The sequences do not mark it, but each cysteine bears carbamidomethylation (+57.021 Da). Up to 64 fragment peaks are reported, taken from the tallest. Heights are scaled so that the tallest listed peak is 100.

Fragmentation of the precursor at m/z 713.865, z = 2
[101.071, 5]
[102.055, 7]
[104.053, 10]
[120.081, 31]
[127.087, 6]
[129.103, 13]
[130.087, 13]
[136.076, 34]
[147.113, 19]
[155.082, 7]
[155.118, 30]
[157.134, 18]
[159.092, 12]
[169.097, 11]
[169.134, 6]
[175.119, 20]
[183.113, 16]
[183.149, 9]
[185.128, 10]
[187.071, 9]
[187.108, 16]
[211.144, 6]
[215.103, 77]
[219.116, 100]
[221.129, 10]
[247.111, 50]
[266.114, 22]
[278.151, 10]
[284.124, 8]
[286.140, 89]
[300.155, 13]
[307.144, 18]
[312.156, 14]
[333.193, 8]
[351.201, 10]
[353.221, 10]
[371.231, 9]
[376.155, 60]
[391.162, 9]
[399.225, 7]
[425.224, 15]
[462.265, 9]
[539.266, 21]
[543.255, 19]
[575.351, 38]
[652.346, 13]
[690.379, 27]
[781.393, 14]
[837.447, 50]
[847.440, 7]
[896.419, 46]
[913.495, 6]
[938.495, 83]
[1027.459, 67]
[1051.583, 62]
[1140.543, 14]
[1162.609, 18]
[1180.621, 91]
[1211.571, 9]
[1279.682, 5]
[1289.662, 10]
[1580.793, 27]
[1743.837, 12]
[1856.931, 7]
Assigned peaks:
175.12	y1
462.27	y4
575.35	y5
690.38	y6
837.45	y7
938.50	y8
1051.58	y9
1180.62	y10
1279.68	y11
247.11	b2
376.16	b3
1162.61	y10-H2O
183.11	b2-CH4SO
312.16	b3-CH4SO
219.12	a2
102.06	imm. E
104.05	imm. M
120.08	imm. F
Call: M(+15.99)VELTFDLSSLR (0.99)
Molecular formula: C62H103N15O21S | Explained intensity: 46% | Species: Trypanosoma brucei | Residues whose order the peaks leave open: S9-L11

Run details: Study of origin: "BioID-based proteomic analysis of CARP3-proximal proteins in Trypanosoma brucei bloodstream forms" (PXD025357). The sample was taken from Trypanosoma brucei. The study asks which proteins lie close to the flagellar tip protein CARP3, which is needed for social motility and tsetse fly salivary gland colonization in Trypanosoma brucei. Sample details: material: cells; time: bloodstream form. The digesting enzyme was trypsin. The instrument in this experiment was Q Exactive. The peak lists were processed by MaxQuant, which moves fragments of known charge to their 1+ m/z.